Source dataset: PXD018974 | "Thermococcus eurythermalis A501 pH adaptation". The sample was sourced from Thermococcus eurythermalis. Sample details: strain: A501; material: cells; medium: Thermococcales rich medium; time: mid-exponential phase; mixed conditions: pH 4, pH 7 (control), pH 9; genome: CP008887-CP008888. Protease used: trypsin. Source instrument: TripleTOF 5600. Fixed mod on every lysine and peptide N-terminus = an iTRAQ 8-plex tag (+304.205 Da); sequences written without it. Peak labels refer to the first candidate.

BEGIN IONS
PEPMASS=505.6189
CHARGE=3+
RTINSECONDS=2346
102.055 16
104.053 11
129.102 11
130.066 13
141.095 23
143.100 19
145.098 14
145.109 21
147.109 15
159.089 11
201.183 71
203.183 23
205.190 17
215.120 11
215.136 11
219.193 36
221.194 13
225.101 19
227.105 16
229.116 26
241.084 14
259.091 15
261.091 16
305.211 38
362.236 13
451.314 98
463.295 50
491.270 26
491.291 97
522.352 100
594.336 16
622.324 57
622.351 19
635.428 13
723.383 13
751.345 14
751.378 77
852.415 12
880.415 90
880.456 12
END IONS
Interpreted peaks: 102.055 Imm-E, 104.053 Imm-M, 159.089 Imm-W, 241.084 int(EE-H2O), 259.091 int(EE), 261.091 int(ME), 305.211 whole tag, 451.314 y1, 463.295 a1, 491.291 b1, 522.352 y2, 594.336 a2, 622.324 b2, 635.428 y3, 723.383 a3, 751.378 b3, 852.415 a4, 880.415 b4
Proposed peptide: WMEELAK 0.99
Modifications: only the fixed ones
Formula: C55[13C]14H111N15[15N]2O18S
Calculated mass: 1513.8424 Da
Error: -5.0 ppm
Intensity explained: 63%
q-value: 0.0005
Protein match: Peptidase M42 (TEU_11085, A0A097QWK7)
Location: 271-277
Residues the ladder does not order: none